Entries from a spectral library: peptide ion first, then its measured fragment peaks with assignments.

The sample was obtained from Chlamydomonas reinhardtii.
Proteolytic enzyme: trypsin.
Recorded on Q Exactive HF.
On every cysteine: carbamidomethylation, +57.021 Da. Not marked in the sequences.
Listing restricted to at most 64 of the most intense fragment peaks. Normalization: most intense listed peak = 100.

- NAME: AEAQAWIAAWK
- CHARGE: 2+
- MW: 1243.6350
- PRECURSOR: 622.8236
102.055 / 4 imm(E)
110.072 / 3
113.060 / 2
115.087 / 2
118.086 / 11
120.081 / 15
129.066 / 4
129.103 / 12 y1-H2O
130.086 / 7 y1-NH3
136.076 / 10
141.102 / 3
145.117 / 3
147.112 / 9 y1
155.082 / 7
159.091 / 7 imm(W)
175.119 / 19
197.128 / 7
201.087 / 24 b2
201.123 / 6
201.135 / 2
212.103 / 6
214.118 / 6
237.050 / 5
240.136 / 8
258.124 / 6
272.127 / 8 b3
285.228 / 3
299.061 / 8
303.524 / 20
323.170 / 9
333.191 / 21 y2
357.139 / 10
371.209 / 11 AWI internal
404.228 / 25 y3
429.271 / 5
442.246 / 16 AWIA internal
475.267 / 29 y4
510.723 / 17
592.324 / 27
845.474 / 38 y7
867.454 / 100
975.542 / 63
987.433 / 44
//
P(correct): 99%

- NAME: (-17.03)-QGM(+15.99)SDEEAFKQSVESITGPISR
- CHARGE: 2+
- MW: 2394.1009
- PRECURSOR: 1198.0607
175.119 / 2 y1
210.143 / 2
261.079 / 1
261.897 / 1
316.097 / 3 b3
460.539 / 3
518.153 / 5 b5
529.310 / 5 y5
583.203 / 7 b6-CH4SO
630.360 / 13 y6
647.198 / 10 b6
750.612 / 9
776.226 / 9 b7
830.463 / 13 y8
959.518 / 14 y9
1145.616 / 68 y11
1273.681 / 52 y12
1548.825 / 25 y14
2331.101 / 100
2395.123 / 87 parent
//
P(correct): 99%

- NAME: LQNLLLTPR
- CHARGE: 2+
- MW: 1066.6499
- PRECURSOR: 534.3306
120.081 / 1
131.118 / 2
133.086 / 2
136.076 / 1
147.112 / 1
175.119 / 2 y1
200.139 / 1
239.094 / 3
242.150 / 6 b2
244.165 / 2
255.145 / 3 y2-NH3
257.197 / 2
272.172 / 3 y2
299.061 / 2
329.193 / 2
339.166 / 3 b3-NH3
341.218 / 2 NLL internal
356.193 / 6 b3
373.219 / 4 y3
383.215 / 1
424.257 / 1
452.246 / 2 b4-NH3
468.785 / 2 y8-H2O++
469.281 / 3 b4
486.302 / 16 y4
599.386 / 29 y5
646.336 / 3
668.855 / 2
675.357 / 2
712.472 / 17 y6
719.336 / 5
782.489 / 6
809.491 / 10 y7-NH3
826.513 / 100 y7
937.549 / 23 y8-NH3
//
P(correct): 99%